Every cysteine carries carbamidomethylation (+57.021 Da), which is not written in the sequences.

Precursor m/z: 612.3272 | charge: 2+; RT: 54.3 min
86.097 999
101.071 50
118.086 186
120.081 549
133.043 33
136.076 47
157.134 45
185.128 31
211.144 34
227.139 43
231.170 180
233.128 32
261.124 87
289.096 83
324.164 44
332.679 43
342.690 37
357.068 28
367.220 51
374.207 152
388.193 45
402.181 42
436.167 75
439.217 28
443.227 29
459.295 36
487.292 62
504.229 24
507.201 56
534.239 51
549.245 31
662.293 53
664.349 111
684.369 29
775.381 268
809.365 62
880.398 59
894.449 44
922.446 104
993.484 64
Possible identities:
1. LPYICQFAIV - 99%
PTMs: only the fixed ones; Formula: C59H90N12O14S; Theoretical neutral mass: 1222.6420 Da; Error: -1.8 ppm; Matched intensity: 86%; Cleavages seen: 7 of 9; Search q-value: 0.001; Protein: C-type lectin domain family 3 member B (CLEC3B, A0A8C0N269); Organism: Canis lupus; Stretches of unproven order: L1-P2, C5-Q6
Explained peaks: immonium L/I at 86.097, immonium Q at 101.071, y1 at 118.086, immonium F at 120.081, immonium C(cam) at 133.043, immonium Y at 136.076, internal AI-CO at 157.134, internal AI at 185.128, b2 at 211.144, y2 at 231.170, internal PY-CO at 233.128, internal PY at 261.124, internal CQ at 289.096, b3 at 374.207, internal ICQ at 402.181, internal CQF at 436.167, a4 at 459.295, b4 at 487.292, internal CQFA at 507.201, internal PYIC at 534.239, internal ICQF at 549.245, internal PYICQ at 662.293, b6 at 775.381, internal PYICQF at 809.365, a7 at 894.449, b7 at 922.446, b8 at 993.484

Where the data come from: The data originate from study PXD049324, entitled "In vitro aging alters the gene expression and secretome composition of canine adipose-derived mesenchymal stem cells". The sample originates from Canis lupus familiaris. Recorded for this sample: strain: adipose-derived mesenchymal stem cells; material: secretome (conditioned culture medium); health: healthy donor; medium: serum-free DMEM low glucose, 48 h; extract: TCA/deoxycholate protein precipitation, trypsin digest. Digestion was done with trypsin. Acquisition was done on Q Exactive Plus.